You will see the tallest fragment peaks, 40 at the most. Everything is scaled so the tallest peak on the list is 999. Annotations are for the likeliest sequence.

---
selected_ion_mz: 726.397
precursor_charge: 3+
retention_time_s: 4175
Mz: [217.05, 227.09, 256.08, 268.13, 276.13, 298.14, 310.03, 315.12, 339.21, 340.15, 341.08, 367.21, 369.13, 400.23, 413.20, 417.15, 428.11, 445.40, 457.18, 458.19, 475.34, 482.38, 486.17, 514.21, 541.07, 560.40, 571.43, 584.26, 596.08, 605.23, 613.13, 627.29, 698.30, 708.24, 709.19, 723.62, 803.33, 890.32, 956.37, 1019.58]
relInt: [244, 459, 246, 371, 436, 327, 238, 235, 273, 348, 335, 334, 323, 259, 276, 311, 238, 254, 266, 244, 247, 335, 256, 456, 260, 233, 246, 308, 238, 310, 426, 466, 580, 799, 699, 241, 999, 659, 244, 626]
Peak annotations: 276.13 (y(2) +TR), 605.23 (y(5) +TLD), 803.33 (y(7) +PT), 890.32 (y(8) +S), 486.17 (y(4)-H2O), 514.21 (b(9)-H2O++)
Likeliest peptide: ITNELLTFLLESPTTLDTR (prob. 90%)
Modifications: none
Intensity explained: 21%
Cleavages seen: 4 of 18
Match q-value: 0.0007
From protein: Uncharacterized membrane protein YobI (yobI, O34784)
Observed mass: 2176.169 Da
Stretches of unproven order: I1-E11, P13-T14, T15-D17, T18-R19

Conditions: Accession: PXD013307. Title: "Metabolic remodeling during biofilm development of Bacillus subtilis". The sample analysed here came from Bacillus subtilis subsp. subtilis NCIB 3610 = ATCC 6051 = DSM 10. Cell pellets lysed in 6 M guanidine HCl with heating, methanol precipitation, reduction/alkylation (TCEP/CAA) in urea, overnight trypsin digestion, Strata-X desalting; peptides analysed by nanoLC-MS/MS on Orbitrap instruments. Sample conditions: strain: NCIB 3610; material: pellicle biofilm cells; time: 32 h. The protein sample was treated with trypsin for digestion. Fragmentation method: HCD. Fragment m/z values are accurate only to about 0.5.